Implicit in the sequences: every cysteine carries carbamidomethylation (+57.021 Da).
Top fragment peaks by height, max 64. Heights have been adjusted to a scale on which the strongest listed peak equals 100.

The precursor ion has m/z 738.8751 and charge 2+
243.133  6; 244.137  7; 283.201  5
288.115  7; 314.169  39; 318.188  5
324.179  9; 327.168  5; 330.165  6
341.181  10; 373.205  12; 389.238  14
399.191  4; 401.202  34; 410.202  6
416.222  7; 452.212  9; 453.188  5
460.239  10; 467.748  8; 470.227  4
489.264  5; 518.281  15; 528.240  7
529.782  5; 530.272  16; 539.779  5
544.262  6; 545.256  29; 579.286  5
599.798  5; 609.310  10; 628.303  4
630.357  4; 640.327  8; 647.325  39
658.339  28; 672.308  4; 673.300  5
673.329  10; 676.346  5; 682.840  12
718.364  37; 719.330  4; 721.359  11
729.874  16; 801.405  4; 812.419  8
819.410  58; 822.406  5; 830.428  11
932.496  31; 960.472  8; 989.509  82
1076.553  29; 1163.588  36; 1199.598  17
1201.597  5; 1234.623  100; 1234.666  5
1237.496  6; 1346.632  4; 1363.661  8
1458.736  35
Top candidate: IEASSGLTAEEIEK
Reliability: 99%
Theoretical neutral mass: 1475.7355 Da
Explained intensity: 72%
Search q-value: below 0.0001
Protein match: Chaperone protein DnaK (dnaK, A5FGL1)
Fragment assignments:
1234.623: y12+
989.509: y9+
819.410: y7+
647.325: y5+
314.169: b3+
718.364: y6+
1163.588: y11+
401.202: b4+
932.496: y8+
1076.553: y10+
545.256: b6+
658.339: b7+
530.272: y10-NH3++
729.874: prec-H2O++
518.281: y4+
389.238: y3+
373.205: a4+
830.428: b9+
673.329: y13-H2O++
812.419: b9-H2O+
640.327: b7-H2O+
1363.661: y13+
243.133: b2+
410.202: y7++
1201.597: b12+
470.227: b5-H2O+
1346.632: y13-NH3+
801.405: y7-H2O+

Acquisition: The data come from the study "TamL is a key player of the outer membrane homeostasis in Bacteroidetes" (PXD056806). Organism(s): Flavobacterium johnsoniae. Sample conditions: medium: CYE medium. For digestion, trypsin was used. MS used: timsTOF Pro.